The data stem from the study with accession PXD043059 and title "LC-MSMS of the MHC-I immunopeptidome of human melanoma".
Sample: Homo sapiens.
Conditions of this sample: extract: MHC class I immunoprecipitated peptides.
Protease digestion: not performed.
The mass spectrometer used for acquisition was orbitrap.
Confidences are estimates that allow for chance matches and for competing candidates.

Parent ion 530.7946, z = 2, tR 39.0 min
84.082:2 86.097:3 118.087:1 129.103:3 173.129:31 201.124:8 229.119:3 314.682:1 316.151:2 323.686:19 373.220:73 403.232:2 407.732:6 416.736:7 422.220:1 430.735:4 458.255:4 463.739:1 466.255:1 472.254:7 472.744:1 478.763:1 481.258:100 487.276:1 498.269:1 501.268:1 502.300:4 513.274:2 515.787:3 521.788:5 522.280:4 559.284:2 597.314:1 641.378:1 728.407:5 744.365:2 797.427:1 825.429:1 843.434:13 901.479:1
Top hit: SLDSRVREV
Probability correct: 0.99
PTMs: none | Formula: C43H77N15O16 | Monoisotopic mass: 1059.5673 Da | Mass error: +6.9 ppm | Matched intensity: 54% | Cleavages seen: 7 of 8 | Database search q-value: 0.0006 | Observed mass: 1059.575 Da | Residues whose order the peaks leave open: S4-R5
Marked peaks: 118.09 [y1] | 403.23 [y3] | 502.30 [y4] | 373.22 [y6++] | 430.74 [y7++] | 487.28 [y8++] | 201.12 [b2] | 316.15 [b3] | 559.28 [b5] | 407.73 [b7++] | 472.25 [b8++] | 229.12 [y2-H2O] | 641.38 [y5-NH3] | 728.41 [y6-NH3] | 843.43 [y7-NH3] | 422.22 [y7-NH3++] | 478.76 [y8-NH3++] | 797.43 [b7-NH3] | 463.74 [b8-NH3++] | 173.13 [a2] | 521.79 [prec-H2O++] | 522.28 [prec-NH3++] | 86.10 [Imm-L/I]